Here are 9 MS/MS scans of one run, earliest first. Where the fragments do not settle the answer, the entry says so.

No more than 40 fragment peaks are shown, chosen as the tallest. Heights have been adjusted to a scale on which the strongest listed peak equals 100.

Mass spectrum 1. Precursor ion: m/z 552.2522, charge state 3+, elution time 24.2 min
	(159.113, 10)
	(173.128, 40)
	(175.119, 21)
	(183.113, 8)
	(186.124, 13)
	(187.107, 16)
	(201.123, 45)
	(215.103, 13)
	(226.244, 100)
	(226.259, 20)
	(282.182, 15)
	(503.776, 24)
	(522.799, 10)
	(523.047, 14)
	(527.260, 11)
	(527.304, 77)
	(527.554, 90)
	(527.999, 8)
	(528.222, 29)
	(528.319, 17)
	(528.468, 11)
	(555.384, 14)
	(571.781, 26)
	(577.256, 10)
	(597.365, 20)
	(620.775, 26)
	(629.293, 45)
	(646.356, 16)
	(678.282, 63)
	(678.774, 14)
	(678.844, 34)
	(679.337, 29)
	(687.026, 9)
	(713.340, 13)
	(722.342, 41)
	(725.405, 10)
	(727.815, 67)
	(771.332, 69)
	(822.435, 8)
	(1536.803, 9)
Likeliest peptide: LSVDSSENQS[Phospho]PQKR (95%)
Ion assignments:
- internal SV-CO, 159.113
- a2+, 173.128
- y1+, 175.119
- b2-H2O+, 183.113
- internal SV, 187.107
- b2+, 201.123
- internal VD, 215.103
- b3-H2O+, 282.182
- y4+, 528.319
- y10-H3PO4++, 571.781
- y9++, 577.256
- y10++, 620.775
- y11-H3PO4++, 629.293
- y11++, 678.282
- y13-H3PO4++, 722.342
- y6-H3PO4+, 725.405
- y12++, 727.815
- y13++, 771.332

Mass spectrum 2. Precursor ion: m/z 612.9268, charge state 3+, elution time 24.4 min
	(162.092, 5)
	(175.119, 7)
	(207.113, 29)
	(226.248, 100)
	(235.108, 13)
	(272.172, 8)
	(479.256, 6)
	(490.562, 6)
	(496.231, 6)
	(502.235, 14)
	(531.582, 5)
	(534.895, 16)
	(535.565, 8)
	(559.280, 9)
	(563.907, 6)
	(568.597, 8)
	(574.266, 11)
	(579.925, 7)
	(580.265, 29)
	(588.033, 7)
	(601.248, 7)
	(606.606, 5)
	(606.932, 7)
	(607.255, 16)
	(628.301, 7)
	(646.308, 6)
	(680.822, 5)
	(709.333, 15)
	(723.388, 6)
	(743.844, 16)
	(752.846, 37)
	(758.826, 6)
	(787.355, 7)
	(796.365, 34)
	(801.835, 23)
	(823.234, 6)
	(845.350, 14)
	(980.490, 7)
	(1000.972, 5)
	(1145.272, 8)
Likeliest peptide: FSSGS[Phospho]SSHQEHNSLPR (90%) or FSSGSS[Phospho]SHQEHNSLPR (5%)
Same sequence; the site is what is uncertain.
Ion assignments for the leading candidate:
- y1+, 175.119
- a2+, 207.113
- b2+, 235.108
- y2+, 272.172
- y14+++, 534.895
- y9++, 559.280
- y15+++, 563.907
- precursor-H3PO4+++, 580.265
- precursor-NH3+++, 607.255
- y11++, 646.308
- y12-H3PO4++, 680.822
- y13-H3PO4++, 709.333
- y6+, 723.388
- y14-H3PO4++, 752.846
- y15-H3PO4++, 796.365
- y14++, 801.835
- y15++, 845.350
- y8+, 980.490

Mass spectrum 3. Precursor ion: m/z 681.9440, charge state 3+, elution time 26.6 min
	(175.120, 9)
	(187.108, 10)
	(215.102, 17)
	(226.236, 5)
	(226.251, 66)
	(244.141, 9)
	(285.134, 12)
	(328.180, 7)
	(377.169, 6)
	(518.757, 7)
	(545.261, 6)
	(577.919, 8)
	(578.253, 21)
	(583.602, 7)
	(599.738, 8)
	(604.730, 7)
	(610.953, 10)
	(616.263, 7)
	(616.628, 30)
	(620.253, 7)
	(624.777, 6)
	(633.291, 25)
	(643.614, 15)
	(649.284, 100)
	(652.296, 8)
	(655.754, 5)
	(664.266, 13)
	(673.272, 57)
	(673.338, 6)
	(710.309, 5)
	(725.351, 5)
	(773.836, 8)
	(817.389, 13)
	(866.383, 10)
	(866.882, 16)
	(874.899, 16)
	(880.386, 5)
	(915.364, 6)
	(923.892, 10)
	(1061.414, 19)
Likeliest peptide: VDNADQHANLDDS[Phospho]VKS[Phospho]R (90%)
Ion assignments:
- y1+, 175.120
- a2+, 187.108
- b2+, 215.102
- y2-H3PO4+, 244.141
- y6-H3PO4++, 377.169
- precursor-H3PO4+++, 649.284
- y11-H3PO4++, 652.296
- y13-H3PO4++, 773.836
- y15-H3PO4++, 866.383
- y15-H3PO4++ iso1, 866.882
- y15++, 915.364
- y16-H3PO4++, 923.892
- y8-H2O+, 1061.414

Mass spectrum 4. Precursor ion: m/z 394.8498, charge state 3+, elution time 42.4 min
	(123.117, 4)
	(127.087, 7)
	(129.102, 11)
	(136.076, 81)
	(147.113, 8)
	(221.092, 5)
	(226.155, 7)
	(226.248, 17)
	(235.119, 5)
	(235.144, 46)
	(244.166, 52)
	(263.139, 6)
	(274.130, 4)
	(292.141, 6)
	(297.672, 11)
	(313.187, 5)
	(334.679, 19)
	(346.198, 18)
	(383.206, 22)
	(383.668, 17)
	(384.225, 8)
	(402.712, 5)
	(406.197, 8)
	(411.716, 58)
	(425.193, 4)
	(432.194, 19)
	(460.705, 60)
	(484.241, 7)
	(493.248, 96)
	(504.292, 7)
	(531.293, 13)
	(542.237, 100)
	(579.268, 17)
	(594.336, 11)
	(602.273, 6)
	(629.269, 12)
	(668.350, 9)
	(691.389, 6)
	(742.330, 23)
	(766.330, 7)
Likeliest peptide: VYGPHFAS[Phospho]PK (99%)
Ion assignments:
- y1-H2O+, 129.102
- imm Y, 136.076
- y1+, 147.113
- internal YG, 221.092
- y2-H2O+, 226.155
- internal PH, 235.119
- a2+, 235.144
- y2+, 244.166
- b2+, 263.139
- internal GPH, 292.141
- y3-H3PO4+, 313.187
- y6-H3PO4++, 334.679
- y7-H3PO4++, 383.206
- y6++, 383.668
- y4-H3PO4+, 384.225
- y8-H3PO4++, 411.716
- y7++, 432.194
- y8++, 460.705
- y9-H3PO4++, 493.248
- y5-H3PO4+, 531.293
- y9++, 542.237
- y5+, 629.269
- y6-H3PO4+, 668.350
- y6+, 766.330

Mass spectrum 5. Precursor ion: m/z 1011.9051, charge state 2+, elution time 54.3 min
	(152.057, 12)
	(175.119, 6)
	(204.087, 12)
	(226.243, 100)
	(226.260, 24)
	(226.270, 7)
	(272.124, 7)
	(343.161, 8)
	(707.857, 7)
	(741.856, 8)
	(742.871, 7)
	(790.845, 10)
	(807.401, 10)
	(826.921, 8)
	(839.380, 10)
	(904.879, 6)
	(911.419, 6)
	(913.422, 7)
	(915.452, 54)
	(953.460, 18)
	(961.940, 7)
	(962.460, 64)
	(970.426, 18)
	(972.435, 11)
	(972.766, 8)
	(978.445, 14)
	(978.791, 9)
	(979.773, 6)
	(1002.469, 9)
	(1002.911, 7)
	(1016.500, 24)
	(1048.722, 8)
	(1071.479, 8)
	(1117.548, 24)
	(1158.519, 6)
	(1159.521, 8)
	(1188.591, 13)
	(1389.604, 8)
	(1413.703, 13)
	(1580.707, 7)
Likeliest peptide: DTGC[Carbamidomethyl]AESGSSTPLM[Oxidation]S[Phospho]GELK (60%)
Ion assignments:
- y8+, 970.426
- precursor-H2O++, 1002.911
- y9+, 1071.479
- y10+, 1158.519
- y10+ iso1, 1159.521
- y13+, 1389.604

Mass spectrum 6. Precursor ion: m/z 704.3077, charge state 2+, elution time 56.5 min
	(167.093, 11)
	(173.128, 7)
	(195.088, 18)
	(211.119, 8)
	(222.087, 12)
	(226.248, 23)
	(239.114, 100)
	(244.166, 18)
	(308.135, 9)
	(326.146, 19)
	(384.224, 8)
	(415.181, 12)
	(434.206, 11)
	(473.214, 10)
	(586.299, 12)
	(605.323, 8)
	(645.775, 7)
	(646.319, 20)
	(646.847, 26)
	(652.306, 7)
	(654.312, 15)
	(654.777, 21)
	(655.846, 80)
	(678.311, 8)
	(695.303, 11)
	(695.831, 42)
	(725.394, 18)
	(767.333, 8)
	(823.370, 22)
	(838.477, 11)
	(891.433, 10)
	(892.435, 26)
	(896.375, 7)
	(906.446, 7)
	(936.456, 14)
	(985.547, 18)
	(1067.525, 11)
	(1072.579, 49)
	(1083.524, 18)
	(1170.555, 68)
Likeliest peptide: QFQNS[Phospho]VSFGASR (35%) or QFQNSVS[Phospho]FGASR (15%) or QFQNSVSFGAS[Phospho]R (5%)
Same sequence; the site is what is uncertain.
Ion assignments for the leading candidate:
- precursor-H2O++, 695.303
- y9-H3PO4+, 906.446

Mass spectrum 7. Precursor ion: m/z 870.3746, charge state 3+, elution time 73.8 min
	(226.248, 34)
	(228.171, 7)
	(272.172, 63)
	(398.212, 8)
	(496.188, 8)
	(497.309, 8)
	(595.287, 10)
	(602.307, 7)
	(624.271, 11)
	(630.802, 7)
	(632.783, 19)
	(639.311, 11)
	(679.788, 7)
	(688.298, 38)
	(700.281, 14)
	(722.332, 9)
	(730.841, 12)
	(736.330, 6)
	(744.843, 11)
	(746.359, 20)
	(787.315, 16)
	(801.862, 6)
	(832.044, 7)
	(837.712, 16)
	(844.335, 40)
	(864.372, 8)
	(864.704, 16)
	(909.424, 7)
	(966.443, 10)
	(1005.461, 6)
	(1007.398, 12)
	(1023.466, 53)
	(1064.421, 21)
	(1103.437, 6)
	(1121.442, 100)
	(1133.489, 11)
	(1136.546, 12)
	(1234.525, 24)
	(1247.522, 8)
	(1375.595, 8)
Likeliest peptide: VKS[Phospho]SLSSSYNNQIGGYGSGFGS[Phospho]PR (45%) or VKSS[Phospho]LSSSYNNQIGGYGSGFGS[Phospho]PR (20%) or VKSSLSSSY[Phospho]NNQIGGYGSGFGS[Phospho]PR (15%) or VKSSLS[Phospho]SSYNNQIGGYGSGFGS[Phospho]PR (5%)
Same sequence; the site is what is uncertain.
Ion assignments for the leading candidate:
- b2+, 228.171
- y2+, 272.172
- y4-H3PO4+, 398.212
- y4+, 496.188
- b5-H3PO4+, 497.309
- b5+, 595.287
- y6-H3PO4+, 602.307
- b11++, 624.271
- b12-H3PO4++, 639.311
- b12-NH3++, 679.788
- b12++, 688.298
- y6+, 700.281
- b13-NH3++, 736.330
- b13++, 744.843
- y8-H3PO4+, 746.359
- y7+, 787.315
- b15++, 801.862
- precursor-H3PO4+++, 837.712
- y8+, 844.335
- precursor-H2O+++, 864.372
- precursor-NH3+++, 864.704
- y9-H3PO4+, 909.424
- y10-H3PO4+, 966.443
- y9+, 1007.398
- y11-H3PO4+, 1023.466
- y10+, 1064.421
- y11-H2O+, 1103.437
- y11+, 1121.442
- b10+, 1133.489
- y12-H3PO4+, 1136.546
- y12+, 1234.525
- b11+, 1247.522
- b12+, 1375.595

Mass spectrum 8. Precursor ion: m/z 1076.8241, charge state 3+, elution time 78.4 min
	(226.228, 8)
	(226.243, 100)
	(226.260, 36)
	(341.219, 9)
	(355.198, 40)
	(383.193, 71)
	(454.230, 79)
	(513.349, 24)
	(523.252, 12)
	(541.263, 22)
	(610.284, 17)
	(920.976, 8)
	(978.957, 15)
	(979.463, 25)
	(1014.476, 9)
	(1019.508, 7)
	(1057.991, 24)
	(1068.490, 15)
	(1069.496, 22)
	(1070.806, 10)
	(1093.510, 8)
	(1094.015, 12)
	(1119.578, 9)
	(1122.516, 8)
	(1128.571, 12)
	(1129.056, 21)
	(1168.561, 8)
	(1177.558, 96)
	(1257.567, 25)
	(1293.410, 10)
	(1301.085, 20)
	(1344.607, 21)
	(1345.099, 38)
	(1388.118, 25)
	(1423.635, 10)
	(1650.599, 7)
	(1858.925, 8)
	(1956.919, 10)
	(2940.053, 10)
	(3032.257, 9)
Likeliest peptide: [Gln->pyro-Glu]-QTAVASSSC[Carbamidomethyl]PAASAPASADFTQDTQTT[Phospho]PIRK (60%) or [Gln->pyro-Glu]-QTAVASSSC[Carbamidomethyl]PAASAPASADFTQDTQT[Phospho]TPIRK (15%) or [Gln->pyro-Glu]-QTAVASSSC[Carbamidomethyl]PAASAPASADFTQDT[Phospho]QTTPIRK (10%)
Same sequence; the site is what is uncertain.
Ion assignments for the leading candidate:
- a4+, 355.198
- b4+, 383.193
- b5+, 454.230
- y4+, 513.349
- b6-H2O+, 523.252
- b6+, 541.263
- b7-H2O+, 610.284
- y17++, 978.957
- y17++ iso1, 979.463
- y18++, 1014.476
- y19++, 1057.991
- y20++, 1093.510
- y20++ iso1, 1094.015
- y9-NH3+, 1122.516
- y22-H3PO4++, 1128.571
- y22-H2O++, 1168.561
- y22++, 1177.558
- y23++, 1257.567
- y24++, 1301.085
- y25++, 1344.607
- y25++ iso1, 1345.099
- y26++, 1388.118
- y27++, 1423.635
- y17-H3PO4+, 1858.925
- y17+, 1956.919

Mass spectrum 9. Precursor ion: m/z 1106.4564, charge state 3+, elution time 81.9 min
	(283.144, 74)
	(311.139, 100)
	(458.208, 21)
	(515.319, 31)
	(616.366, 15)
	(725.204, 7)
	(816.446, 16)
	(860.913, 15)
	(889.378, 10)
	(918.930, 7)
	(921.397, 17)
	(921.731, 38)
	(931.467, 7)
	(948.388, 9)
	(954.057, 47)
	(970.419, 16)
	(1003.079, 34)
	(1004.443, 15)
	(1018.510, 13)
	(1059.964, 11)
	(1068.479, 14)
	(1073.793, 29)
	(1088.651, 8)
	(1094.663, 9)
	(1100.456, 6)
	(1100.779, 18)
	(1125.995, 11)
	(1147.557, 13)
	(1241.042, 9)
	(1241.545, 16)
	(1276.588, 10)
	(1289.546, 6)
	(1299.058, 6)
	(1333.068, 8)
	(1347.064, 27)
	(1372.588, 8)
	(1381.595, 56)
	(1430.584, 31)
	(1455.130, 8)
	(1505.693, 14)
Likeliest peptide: YFFPS[Phospho]DTEDQGDDSKTQEESDAETPTGLK (60%) or YFFPSDT[Phospho]EDQGDDSKTQEESDAETPTGLK (40%)
Same sequence; the site is what is uncertain.
Ion assignments for the leading candidate:
- a2+, 283.144
- b2+, 311.139
- b3+, 458.208
- y5+, 515.319
- y6+, 616.366
- internal PS[Phospho]DTED, 725.204
- y8+, 816.446
- y16++, 860.913
- y9+, 931.467
- y26+++, 954.057
- y27+++, 1003.079
- y19++, 1004.443
- y10+, 1018.510
- y20-NH3++, 1059.964
- y20++, 1068.479
- precursor-H3PO4+++, 1073.793
- precursor-H2O+++, 1100.456
- precursor-NH3+++, 1100.779
- y21++, 1125.995
- y11+, 1147.557
- y23++, 1241.042
- y23++ iso1, 1241.545
- y12+, 1276.588
- y24-H2O++, 1289.546
- y25-H3PO4++, 1333.068
- y26-H3PO4++, 1381.595
- y26++, 1430.584
- y27-H3PO4++, 1455.130
- y14+, 1505.693

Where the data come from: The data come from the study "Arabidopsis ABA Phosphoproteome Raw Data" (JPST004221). The sample is from Arabidopsis thaliana. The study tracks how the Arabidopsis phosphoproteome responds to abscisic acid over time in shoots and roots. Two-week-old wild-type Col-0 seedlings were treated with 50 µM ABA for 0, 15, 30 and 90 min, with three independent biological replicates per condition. The peptides result from digestion with trypsin. Instrument: Q Exactive, HCD.